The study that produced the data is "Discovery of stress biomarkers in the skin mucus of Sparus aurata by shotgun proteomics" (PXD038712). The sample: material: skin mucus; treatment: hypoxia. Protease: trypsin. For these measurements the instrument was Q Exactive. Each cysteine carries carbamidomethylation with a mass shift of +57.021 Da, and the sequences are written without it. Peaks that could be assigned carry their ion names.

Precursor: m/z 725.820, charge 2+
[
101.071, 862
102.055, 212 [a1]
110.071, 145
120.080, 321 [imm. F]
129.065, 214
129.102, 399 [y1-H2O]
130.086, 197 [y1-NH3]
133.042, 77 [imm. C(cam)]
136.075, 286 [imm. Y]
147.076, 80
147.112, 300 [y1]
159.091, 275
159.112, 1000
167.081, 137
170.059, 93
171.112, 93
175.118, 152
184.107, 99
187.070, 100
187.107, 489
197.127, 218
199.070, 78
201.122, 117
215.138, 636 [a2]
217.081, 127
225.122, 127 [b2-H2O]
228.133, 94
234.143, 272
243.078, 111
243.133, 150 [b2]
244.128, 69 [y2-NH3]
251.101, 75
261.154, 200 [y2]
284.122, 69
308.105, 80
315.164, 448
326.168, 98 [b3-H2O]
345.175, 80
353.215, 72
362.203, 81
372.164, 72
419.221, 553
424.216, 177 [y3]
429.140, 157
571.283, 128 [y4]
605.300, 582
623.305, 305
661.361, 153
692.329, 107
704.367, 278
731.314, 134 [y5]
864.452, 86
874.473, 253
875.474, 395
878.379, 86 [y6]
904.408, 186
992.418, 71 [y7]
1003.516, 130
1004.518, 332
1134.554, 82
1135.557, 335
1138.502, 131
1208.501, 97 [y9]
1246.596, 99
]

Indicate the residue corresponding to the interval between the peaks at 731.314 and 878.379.
Gap: 147.065 | Match: phenylalanine (F) | Residue mass: 147.068

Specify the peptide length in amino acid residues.
The peptide is 11 residues long.

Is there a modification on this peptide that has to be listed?
No modification to report.

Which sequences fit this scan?
* ELTDNFCFYNK (confidence 99%)
Another precursor seems to contribute: SVQMEGLVWGQSK, 2+, precursor 724.86. Ions: b2 187.107, y2 234.143, b3 315.164, y3 362.203, y4 419.221, y5 605.300, y6 704.367, y8 874.473, y9 1003.516, y10 1134.554